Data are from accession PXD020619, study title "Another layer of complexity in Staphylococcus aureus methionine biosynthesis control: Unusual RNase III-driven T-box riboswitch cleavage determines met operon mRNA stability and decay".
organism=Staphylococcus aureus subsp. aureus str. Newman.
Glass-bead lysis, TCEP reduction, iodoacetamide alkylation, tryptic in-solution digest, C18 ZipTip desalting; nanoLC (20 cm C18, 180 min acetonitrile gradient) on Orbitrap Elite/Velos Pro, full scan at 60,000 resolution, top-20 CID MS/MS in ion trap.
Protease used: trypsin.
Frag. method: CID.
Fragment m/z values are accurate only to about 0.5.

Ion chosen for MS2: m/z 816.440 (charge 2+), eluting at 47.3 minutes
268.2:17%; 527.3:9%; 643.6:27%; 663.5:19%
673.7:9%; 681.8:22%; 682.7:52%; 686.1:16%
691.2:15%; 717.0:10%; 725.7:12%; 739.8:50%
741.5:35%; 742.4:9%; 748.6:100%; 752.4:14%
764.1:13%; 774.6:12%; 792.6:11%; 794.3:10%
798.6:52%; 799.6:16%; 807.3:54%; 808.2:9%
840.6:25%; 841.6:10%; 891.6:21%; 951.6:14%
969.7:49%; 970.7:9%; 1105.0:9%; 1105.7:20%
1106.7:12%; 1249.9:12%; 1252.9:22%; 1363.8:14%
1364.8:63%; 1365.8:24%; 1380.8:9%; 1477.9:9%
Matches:
- K[+8.0142]DQFK[+8.0142]EVTQEDLK[+8.0142] [99%]
Mods: a heavy SILAC label on K1, a heavy SILAC label on K5 and a heavy SILAC label on K13; Molecular formula: C52[13C]18H114N12[15N]6O25; Monoisotopic mass: 1630.8628 Da; Taxon: Staphylococcus aureus; Observed mass: 1630.865 Da; Residues whose order the peaks leave open: T8-E10
Explained peaks:
527.3 b4
663.5 b5
691.2 y11++
739.8 b12++ or y12-H2O++
741.5 y6
742.4 y6 isotope
748.6 y12++
774.6 b6-H2O
792.6 b6
807.3 precursor-H2O++
840.6 y7
841.6 y7 isotope
891.6 b7
951.6 y8-H2O
969.7 y8
970.7 y8 isotope
1105.7 y9
1106.7 y9 isotope
1249.9 b10
1252.9 y10
1363.8 y11-NH3
1364.8 b11
1365.8 b11 isotope
1380.8 y11
1477.9 b12